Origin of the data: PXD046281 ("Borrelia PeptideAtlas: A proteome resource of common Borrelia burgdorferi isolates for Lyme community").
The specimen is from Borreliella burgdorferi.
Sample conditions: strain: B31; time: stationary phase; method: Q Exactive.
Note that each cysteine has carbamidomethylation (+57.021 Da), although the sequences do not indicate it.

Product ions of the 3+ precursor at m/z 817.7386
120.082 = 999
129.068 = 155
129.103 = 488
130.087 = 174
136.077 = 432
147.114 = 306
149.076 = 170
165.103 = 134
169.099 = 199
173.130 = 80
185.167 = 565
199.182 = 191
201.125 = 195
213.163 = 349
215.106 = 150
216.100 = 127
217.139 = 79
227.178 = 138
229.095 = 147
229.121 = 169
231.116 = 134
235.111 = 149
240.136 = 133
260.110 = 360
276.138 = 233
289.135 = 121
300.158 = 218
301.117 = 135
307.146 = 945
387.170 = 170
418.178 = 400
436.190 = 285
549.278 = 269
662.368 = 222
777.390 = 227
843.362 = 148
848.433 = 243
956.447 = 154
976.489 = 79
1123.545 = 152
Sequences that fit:
  VDGGASQNNLLMQFQADLLECK | 99%
Formula: C103H167N29O36S2 | Neutral mass: 2450.194 Da | Residues whose order the peaks leave open: V1-D2, G3-N9, L11-Q13
Identified fragments: 147.114 [y1] | 307.146 [y2] | 436.190 [y3] | 549.278 [y4] | 662.368 [y5] | 777.390 [y6] | 848.433 [y7] | 976.489 [y8] | 1123.545 [y9] | 215.106 [b2] | 843.362 [b9] | 956.447 [b10] | 129.103 [y1-H2O] | 130.087 [y1-NH3] | 289.135 [y2-H2O] | 418.178 [y3-H2O] | 129.068 [internal GA] | 199.182 [internal LL-CO] | 201.125 [internal DL-CO] | 216.100 [internal SQ] | 227.178 [internal LL] | 229.095 [internal NN] | 229.121 [internal DL] | 260.110 [internal MQ] | 276.138 [internal QF] | 300.158 [internal ADL] | 301.117 [internal DGGA] | 120.082 [immonium F]